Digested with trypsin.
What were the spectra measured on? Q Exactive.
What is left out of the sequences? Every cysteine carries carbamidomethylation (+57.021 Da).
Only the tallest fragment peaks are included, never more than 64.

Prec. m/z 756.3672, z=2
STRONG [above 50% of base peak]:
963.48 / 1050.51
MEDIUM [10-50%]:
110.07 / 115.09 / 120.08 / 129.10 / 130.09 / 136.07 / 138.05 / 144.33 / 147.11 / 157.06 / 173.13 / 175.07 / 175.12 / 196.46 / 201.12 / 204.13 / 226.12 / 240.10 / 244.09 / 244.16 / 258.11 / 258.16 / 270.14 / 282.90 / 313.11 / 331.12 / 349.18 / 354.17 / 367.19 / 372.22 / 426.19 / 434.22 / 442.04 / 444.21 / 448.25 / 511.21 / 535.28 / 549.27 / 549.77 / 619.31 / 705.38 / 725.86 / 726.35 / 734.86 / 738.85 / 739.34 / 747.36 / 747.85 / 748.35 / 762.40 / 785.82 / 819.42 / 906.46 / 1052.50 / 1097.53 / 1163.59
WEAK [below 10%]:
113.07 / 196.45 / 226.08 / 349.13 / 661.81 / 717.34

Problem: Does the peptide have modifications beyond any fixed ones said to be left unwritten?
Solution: No, none to report.

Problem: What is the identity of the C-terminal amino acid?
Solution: R, that is, arginine.

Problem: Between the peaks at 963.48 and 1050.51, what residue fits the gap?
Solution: For a gap of 87.03, the match is serine (S), with residue mass 87.03.

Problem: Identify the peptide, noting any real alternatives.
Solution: SSSSLSGSGGGLSVSSR, high

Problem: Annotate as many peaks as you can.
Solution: {"y1": 175.12, "y3": 349.18, "y4": 448.25, "y5": 535.28, "y7": 705.38, "y8": 762.40, "y9": 819.42, "y10": 906.46, "y11": 963.48, "y12": 1050.51, "y13": 1163.59, "b2": 175.07, "b4": 349.13, "b2-H2O": 157.06, "b3-H2O": 244.09, "b4-H2O": 331.12, "b5-H2O": 444.21, "precursor-H2O²⁺": 747.36, "precursor-NH3²⁺": 747.85, "precursor-NH3²⁺ isotope": 748.35}

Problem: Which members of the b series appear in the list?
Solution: b2 and b4.